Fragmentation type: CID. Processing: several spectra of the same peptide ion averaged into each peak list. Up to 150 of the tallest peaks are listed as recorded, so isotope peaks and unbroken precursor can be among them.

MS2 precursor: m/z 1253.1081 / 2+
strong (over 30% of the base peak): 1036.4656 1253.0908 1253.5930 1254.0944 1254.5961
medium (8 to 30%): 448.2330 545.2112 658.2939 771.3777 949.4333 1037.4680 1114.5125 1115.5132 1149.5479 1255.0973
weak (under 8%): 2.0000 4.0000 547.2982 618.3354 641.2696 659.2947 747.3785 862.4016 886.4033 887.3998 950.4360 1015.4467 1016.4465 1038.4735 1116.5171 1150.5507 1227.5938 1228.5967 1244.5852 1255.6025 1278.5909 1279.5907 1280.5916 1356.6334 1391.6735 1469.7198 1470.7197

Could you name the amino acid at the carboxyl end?
K, lysine.

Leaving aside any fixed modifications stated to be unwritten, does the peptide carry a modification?
No, there is none to report.

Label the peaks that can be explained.
448.2330 y4+, 547.2982 y5+, 618.3354 y6+, 747.3785 y7+, 862.4016 y8+, 949.4333 y9+, 1036.4656 y10+, 1149.5479 y11+, 1278.5909 y12+, 1391.6735 y13+, 545.2112 b5+, 658.2939 b6+, 771.3777 b7+, 886.4033 b8+, 1015.4467 b9+, 1114.5125 b10+, 1227.5938 b11+, 1356.6334 b12+, 1469.7198 b13+, 641.2696 b6-NH3+, 1244.5852 p-NH3++, 1253.0908 p++, 659.2947 b6+ iso1, 887.3998 b8+ iso1, 950.4360 y9+ iso1, 1016.4465 b9+ iso1, 1037.4680 y10+ iso1, 1038.4735 y10+ iso2, 1115.5132 b10+ iso1, 1116.5171 b10+ iso2, 1150.5507 y11+ iso1, 1228.5967 b11+ iso1, 1253.5930 p++ iso1, 1254.0944 p++ iso2, 1254.5961 p++ iso3, 1279.5907 y12+ iso1, 1280.5916 y12+ iso2, 1470.7197 b13+ iso1

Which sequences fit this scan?
NLDSDILDEVIEISSDEAVETAK [confident]